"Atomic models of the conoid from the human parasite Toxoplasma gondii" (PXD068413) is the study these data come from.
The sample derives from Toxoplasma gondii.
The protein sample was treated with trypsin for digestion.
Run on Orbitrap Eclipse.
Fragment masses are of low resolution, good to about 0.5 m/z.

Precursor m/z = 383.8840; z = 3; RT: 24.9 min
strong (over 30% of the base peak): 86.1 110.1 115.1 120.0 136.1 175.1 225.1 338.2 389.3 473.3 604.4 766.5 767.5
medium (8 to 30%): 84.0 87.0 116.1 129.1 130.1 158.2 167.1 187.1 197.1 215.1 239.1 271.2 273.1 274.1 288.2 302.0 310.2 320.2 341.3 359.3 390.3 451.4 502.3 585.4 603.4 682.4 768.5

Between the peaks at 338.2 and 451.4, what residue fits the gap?
Taking the difference yields 113.2, in agreement with leucine or isoleucine (L/I), residue mass 113.1.

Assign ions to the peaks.
175.1 y1 | 288.2 y2 | 359.3 y3 | 473.3 y4 | 302.0 y5^2 | 338.2 b3 | 451.4 b4 | 271.2 y2-NH3 | 682.4 y6-NH3 | 320.2 b3-H2O | 310.2 a3 | 341.3 y3-H2O or y6-H2O^2 | 86.1 imm. L/I | 110.1 imm. H

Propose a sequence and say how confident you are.
LSHLPENALR [99%]

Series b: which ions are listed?
b3 and b4.